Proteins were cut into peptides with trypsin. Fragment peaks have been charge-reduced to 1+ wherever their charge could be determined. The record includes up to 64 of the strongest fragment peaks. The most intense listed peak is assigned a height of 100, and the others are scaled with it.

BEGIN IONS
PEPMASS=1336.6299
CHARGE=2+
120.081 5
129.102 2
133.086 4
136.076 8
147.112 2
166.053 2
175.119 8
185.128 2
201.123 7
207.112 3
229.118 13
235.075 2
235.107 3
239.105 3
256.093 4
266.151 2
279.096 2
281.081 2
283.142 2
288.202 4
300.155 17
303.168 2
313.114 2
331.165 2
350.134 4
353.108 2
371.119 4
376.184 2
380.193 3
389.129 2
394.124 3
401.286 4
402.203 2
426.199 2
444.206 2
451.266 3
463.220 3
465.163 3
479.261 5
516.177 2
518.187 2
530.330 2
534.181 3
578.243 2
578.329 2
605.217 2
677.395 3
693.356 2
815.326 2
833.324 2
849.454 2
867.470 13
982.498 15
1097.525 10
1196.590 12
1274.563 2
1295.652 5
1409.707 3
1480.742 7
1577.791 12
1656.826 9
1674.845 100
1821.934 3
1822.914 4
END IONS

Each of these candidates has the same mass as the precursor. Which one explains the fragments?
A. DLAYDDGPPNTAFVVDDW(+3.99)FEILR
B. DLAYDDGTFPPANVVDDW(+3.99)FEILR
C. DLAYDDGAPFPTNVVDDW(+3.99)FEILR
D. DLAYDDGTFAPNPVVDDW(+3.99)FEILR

Select B (DLAYDDGTFPPANVVDDW(+3.99)FEILR). Ion matches (b and y): 14 for A, 18 for B, 15 for C and 16 for D.

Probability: 90%
Fragment annotation: imm. F (120.081), imm. Y (136.076), y1 (175.119), internal-LA (185.128), a2 (201.123), internal-AY-CO (207.112), b2 (229.118), internal-AY (235.107), internal-PPA (266.151), internal-YD (279.096), internal-PAN (283.142), y2 (288.202), b3 (300.155), internal-AYD (350.134), internal-PPAN (380.193), internal-DDGT (389.129), internal-YDD (394.124), y3 (401.286), b4 (463.220), internal-AYDD (465.163), internal-PPANV (479.261), y4 (530.330), b5 (578.243), internal-PPANVV (578.329), y5 (677.395), b8-H2O (833.324), y6-H2O (849.454), y6 (867.470), y7 (982.498), y8 (1097.525), y9 (1196.590), y10 (1295.652), y11 (1409.707), y12 (1480.742), y13 (1577.791), y14-H2O (1656.826), y14 (1674.845)